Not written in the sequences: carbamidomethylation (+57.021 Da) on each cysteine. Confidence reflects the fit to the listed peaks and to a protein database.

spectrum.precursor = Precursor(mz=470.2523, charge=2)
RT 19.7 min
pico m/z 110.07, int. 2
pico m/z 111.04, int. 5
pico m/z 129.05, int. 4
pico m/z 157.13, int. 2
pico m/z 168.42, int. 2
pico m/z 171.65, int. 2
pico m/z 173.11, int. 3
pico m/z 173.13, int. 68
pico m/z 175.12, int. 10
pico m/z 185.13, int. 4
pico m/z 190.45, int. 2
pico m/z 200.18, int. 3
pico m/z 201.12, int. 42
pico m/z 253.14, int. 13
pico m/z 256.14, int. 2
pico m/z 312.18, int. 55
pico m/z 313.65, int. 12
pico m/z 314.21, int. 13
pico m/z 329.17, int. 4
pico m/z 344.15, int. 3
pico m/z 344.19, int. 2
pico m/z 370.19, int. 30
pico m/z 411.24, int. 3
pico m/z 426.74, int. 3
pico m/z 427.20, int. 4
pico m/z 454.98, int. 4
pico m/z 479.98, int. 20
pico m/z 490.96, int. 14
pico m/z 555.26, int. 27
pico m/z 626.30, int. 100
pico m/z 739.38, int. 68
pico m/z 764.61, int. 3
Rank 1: SLIAQDHR
Confidence: high
Other possibilities: none
Monoisotopic mass: 938.4934 Da
Precursor mass error: -3.5 ppm
Cleavages seen: 7 of 7
Protein match: Rho guanine nucleotide exchange factor 10 (ARHGEF10, O15013)
Organism: Homo sapiens
Neutral mass: 938.490 Da
Annotation:
110.07  imm(H)
157.13  internal IA-CO
173.13  a2
175.12  y1
185.13  internal IA
201.12  b2
312.18  y2
313.65  y5++
314.21  b3
370.19  y6++
426.74  y7++
427.20  y3
555.26  y4
626.30  y5
739.38  y6

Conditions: The sample material stems from Homo sapiens. Digestion was done with trypsin. Fragmentation was carried out by HCD.